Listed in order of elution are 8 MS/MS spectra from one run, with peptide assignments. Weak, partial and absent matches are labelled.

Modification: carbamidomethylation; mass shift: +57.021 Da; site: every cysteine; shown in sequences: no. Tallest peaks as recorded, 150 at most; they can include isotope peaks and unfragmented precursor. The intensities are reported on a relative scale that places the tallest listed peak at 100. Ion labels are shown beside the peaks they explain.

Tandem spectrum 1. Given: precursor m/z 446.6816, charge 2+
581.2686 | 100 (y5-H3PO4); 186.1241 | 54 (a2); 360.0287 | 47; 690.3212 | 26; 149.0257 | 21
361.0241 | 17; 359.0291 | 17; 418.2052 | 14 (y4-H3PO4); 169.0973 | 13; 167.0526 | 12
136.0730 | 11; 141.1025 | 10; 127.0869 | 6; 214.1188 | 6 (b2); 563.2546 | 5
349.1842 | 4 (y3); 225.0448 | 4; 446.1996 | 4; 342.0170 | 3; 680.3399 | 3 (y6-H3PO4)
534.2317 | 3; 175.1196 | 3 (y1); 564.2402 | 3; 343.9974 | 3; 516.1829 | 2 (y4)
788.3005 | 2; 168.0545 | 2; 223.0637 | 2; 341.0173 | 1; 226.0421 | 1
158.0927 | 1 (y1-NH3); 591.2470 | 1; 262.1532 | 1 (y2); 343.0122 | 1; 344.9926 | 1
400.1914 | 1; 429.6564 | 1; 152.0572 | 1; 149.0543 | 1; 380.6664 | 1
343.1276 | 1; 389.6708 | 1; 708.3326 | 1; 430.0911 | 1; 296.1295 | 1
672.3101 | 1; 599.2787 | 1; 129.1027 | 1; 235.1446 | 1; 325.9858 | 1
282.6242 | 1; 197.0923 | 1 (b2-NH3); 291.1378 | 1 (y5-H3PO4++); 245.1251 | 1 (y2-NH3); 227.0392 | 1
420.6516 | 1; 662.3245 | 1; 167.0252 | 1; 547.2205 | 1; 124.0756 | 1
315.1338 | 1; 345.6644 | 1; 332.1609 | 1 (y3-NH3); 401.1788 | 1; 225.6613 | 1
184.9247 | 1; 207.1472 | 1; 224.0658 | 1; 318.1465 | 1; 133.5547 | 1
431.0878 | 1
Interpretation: NVYS(+79.97)SSR
Reliability: 0.98
Monoisotopic mass: 891.3488 Da
Mass error: -0.1 ppm

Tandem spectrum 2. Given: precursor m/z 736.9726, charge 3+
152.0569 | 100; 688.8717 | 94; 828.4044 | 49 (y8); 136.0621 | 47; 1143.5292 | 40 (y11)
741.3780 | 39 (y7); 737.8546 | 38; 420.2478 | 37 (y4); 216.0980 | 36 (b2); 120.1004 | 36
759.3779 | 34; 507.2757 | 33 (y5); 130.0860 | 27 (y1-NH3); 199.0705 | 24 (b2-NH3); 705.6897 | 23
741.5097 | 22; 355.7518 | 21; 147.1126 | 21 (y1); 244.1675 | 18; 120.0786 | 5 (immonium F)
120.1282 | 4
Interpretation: QSDGQTGS(+79.97)PQNSNSSFSSSVK
Reliability: 0.75
Other possibilities: QSDGQT(+79.97)GSPQNSNSSFSSSVK, probability 0.10; something unlisted, probability 0.15
The fragments leave the site open.

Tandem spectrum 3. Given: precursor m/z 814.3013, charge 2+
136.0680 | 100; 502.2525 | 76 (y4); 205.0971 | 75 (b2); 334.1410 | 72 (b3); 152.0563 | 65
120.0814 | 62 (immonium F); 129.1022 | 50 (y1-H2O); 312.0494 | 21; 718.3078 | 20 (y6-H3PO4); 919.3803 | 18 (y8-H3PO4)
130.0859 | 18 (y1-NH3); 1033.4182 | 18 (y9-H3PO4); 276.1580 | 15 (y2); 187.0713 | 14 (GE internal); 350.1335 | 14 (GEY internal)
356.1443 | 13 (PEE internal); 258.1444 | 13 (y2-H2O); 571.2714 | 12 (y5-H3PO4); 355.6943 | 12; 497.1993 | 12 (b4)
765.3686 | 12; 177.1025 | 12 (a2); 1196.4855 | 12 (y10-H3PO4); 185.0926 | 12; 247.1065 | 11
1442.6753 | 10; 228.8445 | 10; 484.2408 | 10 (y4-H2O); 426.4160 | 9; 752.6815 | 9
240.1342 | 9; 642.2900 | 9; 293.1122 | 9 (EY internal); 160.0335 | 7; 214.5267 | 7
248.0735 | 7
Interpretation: FGEYNSNM(+15.99)S(+79.97)PEEK
Reliability: 0.98
Monoisotopic mass: 1626.5909 Da
Mass error: -1.8 ppm

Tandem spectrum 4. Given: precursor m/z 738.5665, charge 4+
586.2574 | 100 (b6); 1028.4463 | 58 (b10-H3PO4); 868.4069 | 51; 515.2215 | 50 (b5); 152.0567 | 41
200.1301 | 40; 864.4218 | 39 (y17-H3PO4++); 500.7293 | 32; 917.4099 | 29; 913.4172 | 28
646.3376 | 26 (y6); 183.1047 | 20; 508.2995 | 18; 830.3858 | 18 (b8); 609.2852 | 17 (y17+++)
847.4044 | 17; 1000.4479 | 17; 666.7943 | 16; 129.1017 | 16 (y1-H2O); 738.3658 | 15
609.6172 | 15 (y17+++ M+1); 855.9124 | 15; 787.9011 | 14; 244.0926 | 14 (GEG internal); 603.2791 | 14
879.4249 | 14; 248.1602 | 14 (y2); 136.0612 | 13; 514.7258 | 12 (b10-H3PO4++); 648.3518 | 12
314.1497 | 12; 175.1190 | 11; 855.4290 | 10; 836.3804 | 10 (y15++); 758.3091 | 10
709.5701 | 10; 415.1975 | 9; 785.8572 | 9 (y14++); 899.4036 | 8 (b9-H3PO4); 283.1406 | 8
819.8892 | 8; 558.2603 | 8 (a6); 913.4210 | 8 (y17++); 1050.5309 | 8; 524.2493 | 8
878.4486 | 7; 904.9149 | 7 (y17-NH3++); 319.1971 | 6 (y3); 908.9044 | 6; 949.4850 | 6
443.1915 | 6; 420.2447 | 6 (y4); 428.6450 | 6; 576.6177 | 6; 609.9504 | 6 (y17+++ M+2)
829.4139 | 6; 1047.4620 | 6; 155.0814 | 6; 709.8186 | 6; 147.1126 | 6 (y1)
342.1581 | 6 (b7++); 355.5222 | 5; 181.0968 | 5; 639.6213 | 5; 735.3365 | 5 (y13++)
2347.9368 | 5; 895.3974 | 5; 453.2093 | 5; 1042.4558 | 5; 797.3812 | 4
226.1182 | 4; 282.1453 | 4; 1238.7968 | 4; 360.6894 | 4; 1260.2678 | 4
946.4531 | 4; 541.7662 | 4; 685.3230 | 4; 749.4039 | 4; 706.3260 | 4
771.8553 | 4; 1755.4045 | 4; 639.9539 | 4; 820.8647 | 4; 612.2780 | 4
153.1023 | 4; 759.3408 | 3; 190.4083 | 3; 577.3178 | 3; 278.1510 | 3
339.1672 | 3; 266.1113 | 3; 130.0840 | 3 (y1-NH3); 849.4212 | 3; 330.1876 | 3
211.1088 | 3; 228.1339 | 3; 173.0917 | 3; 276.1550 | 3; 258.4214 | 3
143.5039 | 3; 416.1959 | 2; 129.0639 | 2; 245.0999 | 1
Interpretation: RGEGDAPFS(+79.97)EPGTTSTQRPSS(+79.97)PETATK
Reliability: 0.60
Other possibilities: RGEGDAPFS(+79.97)EPGTTS(+79.97)TQRPSSPETATK, probability 0.15; RGEGDAPFS(+79.97)EPGTTSTQRPS(+79.97)SPETATK, probability 0.15; RGEGDAPFS(+79.97)EPGTTST(+79.97)QRPSSPETATK, probability 0.10
The fragments leave the site open.

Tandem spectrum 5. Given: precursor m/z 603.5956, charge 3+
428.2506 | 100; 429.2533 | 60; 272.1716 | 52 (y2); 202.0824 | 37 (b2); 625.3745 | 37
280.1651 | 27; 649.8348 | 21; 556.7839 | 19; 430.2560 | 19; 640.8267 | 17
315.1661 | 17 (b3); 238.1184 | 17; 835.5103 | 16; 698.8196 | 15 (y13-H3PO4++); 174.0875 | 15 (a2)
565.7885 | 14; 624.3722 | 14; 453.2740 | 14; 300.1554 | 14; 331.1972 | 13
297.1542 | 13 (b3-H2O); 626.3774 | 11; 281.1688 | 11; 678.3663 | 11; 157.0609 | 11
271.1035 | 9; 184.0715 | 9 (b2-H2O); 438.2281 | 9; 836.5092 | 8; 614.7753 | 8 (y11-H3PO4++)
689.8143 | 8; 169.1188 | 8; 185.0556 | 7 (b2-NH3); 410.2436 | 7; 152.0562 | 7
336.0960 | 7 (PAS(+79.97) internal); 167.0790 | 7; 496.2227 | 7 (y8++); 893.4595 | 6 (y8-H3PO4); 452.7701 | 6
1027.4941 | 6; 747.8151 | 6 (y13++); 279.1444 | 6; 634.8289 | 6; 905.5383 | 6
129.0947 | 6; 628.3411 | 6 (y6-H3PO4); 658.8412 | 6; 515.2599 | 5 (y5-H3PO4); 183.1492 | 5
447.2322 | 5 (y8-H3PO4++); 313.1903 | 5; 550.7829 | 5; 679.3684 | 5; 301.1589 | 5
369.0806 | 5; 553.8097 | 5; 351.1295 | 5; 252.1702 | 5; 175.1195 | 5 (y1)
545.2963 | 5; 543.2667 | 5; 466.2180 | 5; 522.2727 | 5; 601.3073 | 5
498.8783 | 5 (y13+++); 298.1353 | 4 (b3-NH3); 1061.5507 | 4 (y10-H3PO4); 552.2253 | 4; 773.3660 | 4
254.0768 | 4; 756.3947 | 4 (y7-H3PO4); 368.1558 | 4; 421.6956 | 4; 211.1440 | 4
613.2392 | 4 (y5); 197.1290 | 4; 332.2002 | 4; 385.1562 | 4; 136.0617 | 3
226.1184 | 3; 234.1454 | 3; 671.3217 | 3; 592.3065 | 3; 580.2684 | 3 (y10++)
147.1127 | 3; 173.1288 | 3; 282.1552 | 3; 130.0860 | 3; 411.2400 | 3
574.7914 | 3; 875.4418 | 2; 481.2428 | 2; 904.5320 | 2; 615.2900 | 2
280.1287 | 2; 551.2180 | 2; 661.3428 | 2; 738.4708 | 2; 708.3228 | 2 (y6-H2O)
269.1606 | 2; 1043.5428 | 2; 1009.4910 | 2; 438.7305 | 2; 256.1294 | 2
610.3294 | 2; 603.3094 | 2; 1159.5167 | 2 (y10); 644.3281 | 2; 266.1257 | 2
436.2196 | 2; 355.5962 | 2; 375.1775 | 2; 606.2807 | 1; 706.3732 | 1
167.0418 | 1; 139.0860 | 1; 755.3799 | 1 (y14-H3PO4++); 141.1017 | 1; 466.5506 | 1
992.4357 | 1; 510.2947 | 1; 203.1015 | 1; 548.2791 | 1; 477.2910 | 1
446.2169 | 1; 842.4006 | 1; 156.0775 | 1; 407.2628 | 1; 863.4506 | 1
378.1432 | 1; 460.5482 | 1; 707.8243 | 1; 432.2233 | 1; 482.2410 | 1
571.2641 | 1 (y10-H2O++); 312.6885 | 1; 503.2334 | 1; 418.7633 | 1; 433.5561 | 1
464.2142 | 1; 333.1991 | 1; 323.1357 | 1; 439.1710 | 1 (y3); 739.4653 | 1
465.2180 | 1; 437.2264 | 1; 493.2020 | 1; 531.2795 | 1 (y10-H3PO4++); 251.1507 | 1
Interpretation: NSLPAS(+79.97)PAHQLSSS(+79.97)PR
Reliability: 0.70
Other possibilities: NSLPAS(+79.97)PAHQLS(+79.97)SSPR, probability 0.15; NSLPAS(+79.97)PAHQLSS(+79.97)SPR, probability 0.10
The fragments leave the site open.

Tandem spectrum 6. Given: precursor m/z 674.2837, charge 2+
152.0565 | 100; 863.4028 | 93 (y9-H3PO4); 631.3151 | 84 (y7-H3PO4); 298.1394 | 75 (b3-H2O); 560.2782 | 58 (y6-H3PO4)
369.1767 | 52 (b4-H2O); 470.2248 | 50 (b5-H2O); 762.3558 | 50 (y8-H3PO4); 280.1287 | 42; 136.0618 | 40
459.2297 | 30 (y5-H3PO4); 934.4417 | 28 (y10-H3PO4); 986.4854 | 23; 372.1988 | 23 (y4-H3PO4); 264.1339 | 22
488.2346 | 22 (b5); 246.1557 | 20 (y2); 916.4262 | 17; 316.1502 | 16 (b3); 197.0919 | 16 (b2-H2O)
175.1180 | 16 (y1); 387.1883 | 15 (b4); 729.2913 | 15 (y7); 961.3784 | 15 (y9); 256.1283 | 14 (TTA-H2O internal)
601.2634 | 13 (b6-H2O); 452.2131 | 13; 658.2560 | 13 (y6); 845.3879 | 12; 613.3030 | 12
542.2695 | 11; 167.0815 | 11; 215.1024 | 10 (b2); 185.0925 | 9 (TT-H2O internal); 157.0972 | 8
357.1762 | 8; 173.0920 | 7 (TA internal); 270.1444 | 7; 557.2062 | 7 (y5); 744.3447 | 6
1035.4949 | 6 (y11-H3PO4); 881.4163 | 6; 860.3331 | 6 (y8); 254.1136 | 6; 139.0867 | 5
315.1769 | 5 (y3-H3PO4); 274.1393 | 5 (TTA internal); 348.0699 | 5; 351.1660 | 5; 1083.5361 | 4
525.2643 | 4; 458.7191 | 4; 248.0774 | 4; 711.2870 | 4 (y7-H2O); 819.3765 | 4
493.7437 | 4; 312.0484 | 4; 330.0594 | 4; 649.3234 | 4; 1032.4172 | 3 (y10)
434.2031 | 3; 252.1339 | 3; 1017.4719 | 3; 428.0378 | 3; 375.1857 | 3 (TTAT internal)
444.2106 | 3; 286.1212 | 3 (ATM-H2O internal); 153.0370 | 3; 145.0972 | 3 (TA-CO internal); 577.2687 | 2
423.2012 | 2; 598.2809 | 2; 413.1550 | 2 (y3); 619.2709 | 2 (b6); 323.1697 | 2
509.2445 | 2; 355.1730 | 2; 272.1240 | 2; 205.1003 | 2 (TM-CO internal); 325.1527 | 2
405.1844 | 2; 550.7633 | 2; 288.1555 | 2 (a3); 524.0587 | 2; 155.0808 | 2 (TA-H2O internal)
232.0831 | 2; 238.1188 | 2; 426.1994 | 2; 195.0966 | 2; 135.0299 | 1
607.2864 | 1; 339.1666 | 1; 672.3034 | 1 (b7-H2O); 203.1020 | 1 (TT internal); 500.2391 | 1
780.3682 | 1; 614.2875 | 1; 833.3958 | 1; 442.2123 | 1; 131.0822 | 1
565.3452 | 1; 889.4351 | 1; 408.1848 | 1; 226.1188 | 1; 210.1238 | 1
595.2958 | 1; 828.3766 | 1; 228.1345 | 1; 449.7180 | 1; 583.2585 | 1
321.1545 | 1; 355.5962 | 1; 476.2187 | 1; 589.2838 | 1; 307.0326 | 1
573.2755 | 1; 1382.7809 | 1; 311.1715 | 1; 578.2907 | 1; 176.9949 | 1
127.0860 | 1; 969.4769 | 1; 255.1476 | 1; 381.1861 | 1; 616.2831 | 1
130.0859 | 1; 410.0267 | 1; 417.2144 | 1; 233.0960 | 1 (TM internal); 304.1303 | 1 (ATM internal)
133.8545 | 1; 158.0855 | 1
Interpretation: (+42.01)-ATTATMATSGS(+79.97)AR
Reliability: 0.99
Monoisotopic mass: 1346.5537 Da
Mass error: -0.7 ppm

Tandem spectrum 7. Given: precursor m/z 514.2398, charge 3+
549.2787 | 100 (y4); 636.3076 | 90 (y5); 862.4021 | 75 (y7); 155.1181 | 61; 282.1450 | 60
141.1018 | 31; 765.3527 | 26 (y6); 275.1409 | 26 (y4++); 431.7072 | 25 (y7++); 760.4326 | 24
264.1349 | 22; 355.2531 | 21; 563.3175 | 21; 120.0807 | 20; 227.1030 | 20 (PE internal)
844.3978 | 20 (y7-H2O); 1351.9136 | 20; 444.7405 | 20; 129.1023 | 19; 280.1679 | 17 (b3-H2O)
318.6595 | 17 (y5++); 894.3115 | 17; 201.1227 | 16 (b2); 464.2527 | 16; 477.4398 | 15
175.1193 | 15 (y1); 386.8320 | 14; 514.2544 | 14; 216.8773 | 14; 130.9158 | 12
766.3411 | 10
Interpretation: SLPT(+79.97)TVPESPNYR
Reliability: 0.50
Other possibilities: SLPTT(+79.97)VPESPNYR, probability 0.35; S(+79.97)LPTTVPESPNYR, probability 0.10
The fragments leave the site open.

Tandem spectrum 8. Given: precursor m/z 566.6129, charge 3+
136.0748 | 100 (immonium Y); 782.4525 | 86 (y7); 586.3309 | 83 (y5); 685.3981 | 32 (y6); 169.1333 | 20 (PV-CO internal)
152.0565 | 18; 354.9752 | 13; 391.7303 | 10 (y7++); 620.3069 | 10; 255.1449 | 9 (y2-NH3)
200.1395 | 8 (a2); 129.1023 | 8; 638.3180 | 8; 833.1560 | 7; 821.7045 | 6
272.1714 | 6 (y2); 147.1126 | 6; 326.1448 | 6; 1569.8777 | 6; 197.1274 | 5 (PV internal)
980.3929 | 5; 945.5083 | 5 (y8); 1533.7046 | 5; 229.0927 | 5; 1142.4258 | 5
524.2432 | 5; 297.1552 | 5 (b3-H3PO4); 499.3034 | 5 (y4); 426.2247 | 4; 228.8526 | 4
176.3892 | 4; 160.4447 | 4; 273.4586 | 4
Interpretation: NLS(+79.97)GSTLYPVSNIPR
Reliability: 0.45
Other possibilities: NLSGST(+79.97)LYPVSNIPR, probability 0.35; NLSGS(+79.97)TLYPVSNIPR, probability 0.20
The fragments leave the site open.

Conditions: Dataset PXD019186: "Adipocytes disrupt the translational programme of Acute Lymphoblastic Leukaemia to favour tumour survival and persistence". The sample was obtained from Homo sapiens. Sample details: strain: Nalm-6; material: leukaemia cells isolated from co-culture; health: acute lymphoblastic leukaemia; medium: RPMI 1640 with 10% FBS; extract: phosphopeptides (TiO2 enrichment). Peptides were produced with trypsin as the protease. Analysis was carried out on Q Exactive.